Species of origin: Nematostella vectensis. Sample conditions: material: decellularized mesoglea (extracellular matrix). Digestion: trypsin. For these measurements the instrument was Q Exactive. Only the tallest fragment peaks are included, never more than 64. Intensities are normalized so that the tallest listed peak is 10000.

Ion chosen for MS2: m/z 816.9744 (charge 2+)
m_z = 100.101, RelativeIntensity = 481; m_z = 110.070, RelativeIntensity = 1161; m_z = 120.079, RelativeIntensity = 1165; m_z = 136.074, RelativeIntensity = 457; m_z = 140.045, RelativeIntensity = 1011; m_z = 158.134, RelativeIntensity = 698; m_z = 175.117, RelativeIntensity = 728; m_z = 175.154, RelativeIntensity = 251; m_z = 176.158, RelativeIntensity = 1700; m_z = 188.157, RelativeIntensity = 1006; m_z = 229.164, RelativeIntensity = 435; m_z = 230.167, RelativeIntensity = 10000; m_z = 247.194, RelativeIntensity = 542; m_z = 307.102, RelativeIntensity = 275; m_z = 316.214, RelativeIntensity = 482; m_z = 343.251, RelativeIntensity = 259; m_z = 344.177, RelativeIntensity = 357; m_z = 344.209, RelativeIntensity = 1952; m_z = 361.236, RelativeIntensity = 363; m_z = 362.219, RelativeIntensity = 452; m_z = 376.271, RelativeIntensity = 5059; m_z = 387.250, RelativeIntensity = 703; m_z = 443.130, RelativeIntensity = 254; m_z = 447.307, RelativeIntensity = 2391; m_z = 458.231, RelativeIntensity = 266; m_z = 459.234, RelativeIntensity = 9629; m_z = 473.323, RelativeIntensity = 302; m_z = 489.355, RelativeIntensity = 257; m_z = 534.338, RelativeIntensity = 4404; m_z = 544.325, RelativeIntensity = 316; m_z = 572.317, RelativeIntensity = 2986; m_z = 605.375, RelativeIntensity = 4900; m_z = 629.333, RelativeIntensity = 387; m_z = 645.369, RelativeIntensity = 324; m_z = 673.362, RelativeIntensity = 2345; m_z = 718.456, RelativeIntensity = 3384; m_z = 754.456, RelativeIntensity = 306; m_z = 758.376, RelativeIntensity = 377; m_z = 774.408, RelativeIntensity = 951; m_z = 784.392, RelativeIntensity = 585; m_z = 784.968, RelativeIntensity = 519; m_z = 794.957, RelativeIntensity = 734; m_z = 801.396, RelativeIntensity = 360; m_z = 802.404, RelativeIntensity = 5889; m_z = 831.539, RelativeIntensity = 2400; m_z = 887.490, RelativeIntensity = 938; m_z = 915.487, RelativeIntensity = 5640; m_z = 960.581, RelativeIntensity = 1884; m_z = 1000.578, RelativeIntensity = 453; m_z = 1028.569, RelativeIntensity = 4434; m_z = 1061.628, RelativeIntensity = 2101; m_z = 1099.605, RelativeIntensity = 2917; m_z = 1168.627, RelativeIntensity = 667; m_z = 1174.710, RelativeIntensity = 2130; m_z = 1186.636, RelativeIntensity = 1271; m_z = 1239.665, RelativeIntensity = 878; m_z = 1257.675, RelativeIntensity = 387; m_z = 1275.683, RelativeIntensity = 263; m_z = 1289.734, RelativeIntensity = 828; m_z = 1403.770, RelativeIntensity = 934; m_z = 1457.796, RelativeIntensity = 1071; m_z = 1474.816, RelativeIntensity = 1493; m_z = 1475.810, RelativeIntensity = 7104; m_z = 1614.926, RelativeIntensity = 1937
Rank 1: (tmt)-NDLTELLASAK(tmt)
P(correct): 0.99
PTMs: a TMT 6/10/11-plex tag on the N-terminus and a TMT 6/10/11-plex tag on K11
Chemical formula: C66[13C]8H127N15[15N]2O23
Matched intensity: 75%
Cleavages seen: 10 of 10
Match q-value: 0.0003
Residues whose order the peaks leave open: none
Peak labels:
* 376.27 = y1
* 447.31 = y2
* 534.34 = y3
* 605.38 = y4
* 718.46 = y5
* 831.54 = y6
* 960.58 = y7
* 1061.63 = y8
* 1174.71 = y9
* 1289.73 = y10
* 645.37 = y10++
* 344.21 = b1
* 459.23 = b2
* 572.32 = b3
* 673.36 = b4
* 802.40 = b5
* 915.49 = b6
* 1028.57 = b7
* 1099.61 = b8
* 1186.64 = b9
* 1257.68 = b10
* 784.39 = b5-H2O
* 1168.63 = b9-H2O
* 1239.67 = b10-H2O
* 316.21 = a1
* 544.33 = a3
* 774.41 = a5
* 887.49 = a6
* 1000.58 = a7
* 344.18 = internal LTE
* 230.17 = whole tag